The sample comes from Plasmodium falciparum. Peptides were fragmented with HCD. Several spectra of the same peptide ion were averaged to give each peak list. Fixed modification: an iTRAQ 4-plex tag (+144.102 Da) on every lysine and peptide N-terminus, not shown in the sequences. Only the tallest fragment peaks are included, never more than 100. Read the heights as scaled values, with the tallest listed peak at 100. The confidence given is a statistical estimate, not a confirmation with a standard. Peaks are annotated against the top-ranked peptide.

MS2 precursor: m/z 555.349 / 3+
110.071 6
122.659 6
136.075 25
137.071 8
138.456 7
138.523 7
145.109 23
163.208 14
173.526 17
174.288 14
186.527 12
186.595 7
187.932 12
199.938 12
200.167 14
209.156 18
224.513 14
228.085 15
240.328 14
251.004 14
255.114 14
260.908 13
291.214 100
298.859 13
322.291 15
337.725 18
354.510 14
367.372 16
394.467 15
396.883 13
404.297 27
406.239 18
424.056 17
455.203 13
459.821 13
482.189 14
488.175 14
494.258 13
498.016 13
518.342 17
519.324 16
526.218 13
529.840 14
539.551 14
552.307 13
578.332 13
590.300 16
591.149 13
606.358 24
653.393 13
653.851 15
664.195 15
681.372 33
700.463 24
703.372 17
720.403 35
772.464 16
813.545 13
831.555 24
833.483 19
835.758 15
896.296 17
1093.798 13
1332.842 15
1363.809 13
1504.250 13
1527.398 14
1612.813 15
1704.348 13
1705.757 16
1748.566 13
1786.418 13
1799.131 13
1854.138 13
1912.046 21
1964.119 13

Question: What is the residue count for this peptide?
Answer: Peptide length = 11 residues.

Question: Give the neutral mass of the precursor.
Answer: The expression (m/z − 1.00728) × 3 evaluates to 1663.025 Da.

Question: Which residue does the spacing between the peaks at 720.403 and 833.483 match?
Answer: The match is leucine or isoleucine (L/I): gap 113.080, residue mass 113.084.

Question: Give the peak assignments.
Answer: [(291.214, "y1"), (406.239, "y2"), (519.324, "y3"), (606.358, "y4"), (720.403, "y5"), (833.483, "y6"), (209.156, "b1^2"), (831.555, "b5"), (529.840, "b7^2"), (703.372, "y5-NH3"), (700.463, "b4-H2O"), (813.545, "b5-H2O"), (145.109, "cleaved tag")]

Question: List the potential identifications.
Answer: KISTLINSLDK
How sure: 99%
Lower-ranked matches: none

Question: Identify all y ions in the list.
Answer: y1, y2, y3, y4, y5 and y6.

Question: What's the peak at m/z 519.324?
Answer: m/z 519.324 is identified as y3, representing the last 3 residues (LDK), charge 1+.

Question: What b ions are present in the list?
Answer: b1, b5 and b7.